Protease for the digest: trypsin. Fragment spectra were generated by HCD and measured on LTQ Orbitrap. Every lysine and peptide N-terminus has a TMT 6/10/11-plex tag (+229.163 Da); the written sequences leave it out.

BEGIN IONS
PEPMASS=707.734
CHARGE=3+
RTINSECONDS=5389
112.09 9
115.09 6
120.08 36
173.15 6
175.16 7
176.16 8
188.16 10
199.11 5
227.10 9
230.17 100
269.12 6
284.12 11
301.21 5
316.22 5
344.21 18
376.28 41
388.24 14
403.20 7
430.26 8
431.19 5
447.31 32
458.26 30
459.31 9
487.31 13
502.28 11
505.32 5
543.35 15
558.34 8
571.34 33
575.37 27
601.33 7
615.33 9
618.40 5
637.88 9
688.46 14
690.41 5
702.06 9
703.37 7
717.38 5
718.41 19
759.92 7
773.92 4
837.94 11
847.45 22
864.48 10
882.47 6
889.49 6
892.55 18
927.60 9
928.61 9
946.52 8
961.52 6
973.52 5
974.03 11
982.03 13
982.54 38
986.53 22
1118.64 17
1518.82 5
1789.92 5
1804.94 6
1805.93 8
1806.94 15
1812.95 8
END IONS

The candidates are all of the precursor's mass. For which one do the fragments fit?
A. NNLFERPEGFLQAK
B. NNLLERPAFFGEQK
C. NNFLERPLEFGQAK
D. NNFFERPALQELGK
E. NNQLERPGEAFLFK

NNLFERPEGFLQAK, option A.

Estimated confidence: 99%
Identified fragments: [(112.09, "R-NH3 immonium"), (120.08, "F immonium"), (199.11, "PE-CO internal"), (227.10, "PE internal"), (230.17, "intact tag"), (284.12, "PEG internal"), (316.22, "a1"), (344.21, "b1"), (376.28, "y1"), (430.26, "a2"), (431.19, "PEGF internal"), (447.31, "y2"), (458.26, "b2"), (502.28, "b6^2"), (543.35, "a3"), (558.34, "y3-NH3"), (571.34, "b3"), (575.37, "y3"), (615.33, "b8^2"), (637.88, "y9^2"), (688.46, "y4"), (690.41, "a4"), (702.06, "precursor-NH3^3"), (717.38, "b10^2"), (718.41, "b4"), (773.92, "b11^2"), (837.94, "b12^2"), (847.45, "b5"), (889.49, "y13^2"), (892.55, "y6"), (986.53, "b6-NH3"), (1118.64, "y8")]